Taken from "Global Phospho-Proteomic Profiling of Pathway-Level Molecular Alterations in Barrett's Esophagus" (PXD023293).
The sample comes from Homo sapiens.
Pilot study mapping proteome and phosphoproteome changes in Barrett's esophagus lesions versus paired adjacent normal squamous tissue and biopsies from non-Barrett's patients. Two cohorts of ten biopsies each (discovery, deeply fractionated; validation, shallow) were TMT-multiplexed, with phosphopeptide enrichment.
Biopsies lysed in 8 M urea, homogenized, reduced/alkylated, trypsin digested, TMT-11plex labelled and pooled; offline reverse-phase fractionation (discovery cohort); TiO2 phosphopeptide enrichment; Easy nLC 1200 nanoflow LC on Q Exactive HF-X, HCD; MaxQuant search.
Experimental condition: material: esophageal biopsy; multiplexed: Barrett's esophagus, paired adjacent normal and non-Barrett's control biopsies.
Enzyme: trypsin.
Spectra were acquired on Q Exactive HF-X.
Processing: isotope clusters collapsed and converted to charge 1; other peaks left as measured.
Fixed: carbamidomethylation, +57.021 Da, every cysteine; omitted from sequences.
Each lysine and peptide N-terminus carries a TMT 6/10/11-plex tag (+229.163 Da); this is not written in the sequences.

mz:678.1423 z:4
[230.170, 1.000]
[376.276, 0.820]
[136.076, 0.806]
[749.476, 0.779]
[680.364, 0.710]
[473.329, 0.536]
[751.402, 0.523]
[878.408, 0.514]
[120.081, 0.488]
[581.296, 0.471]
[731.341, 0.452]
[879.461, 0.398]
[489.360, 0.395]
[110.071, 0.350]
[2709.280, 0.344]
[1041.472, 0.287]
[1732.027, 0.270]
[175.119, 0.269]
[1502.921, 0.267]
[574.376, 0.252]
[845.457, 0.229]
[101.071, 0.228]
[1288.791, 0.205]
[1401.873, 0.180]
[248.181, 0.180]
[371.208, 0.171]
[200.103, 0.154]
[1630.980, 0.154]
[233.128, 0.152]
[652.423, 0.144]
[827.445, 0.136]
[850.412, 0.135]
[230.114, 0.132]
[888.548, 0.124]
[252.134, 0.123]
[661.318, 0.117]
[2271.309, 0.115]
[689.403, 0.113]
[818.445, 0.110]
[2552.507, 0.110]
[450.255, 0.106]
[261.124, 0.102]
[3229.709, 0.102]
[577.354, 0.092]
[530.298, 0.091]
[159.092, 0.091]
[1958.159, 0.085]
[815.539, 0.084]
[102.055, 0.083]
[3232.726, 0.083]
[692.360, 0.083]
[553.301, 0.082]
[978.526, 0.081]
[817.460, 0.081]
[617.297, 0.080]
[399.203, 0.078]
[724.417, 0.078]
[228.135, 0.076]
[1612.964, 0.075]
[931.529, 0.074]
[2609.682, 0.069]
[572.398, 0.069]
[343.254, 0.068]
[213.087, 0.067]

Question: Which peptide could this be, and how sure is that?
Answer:
  YGMVAQVTQTLKLEDTPK (prob. 99%)

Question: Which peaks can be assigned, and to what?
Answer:
101.071 → imm(Q)
102.055 → imm(E)
136.076 → imm(Y)
200.103 → internal AQ
228.135 → internal QV
230.114 → internal TQ
230.170 → cleaved tag
376.276 → y1+
450.255 → b2+
473.329 → y2+
553.301 → a3+
572.398 → internal TLK
574.376 → y3+
581.296 → b3+
680.364 → b4+
689.403 → y4+
751.402 → b5+
818.445 → y5+
879.461 → b6+
931.529 → y6+
978.526 → b7+
1288.791 → y7+
1401.873 → y8+
1502.921 → y9+
1612.964 → y10-H2O+
1630.980 → y10+
1732.027 → y11+

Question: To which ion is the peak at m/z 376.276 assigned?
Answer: The signal at m/z 376.276 corresponds to y1+, namely the last residue (K), charge 1+.

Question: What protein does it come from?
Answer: Apolipoprotein B-100 (APOB, P04114), residues 276 to 293.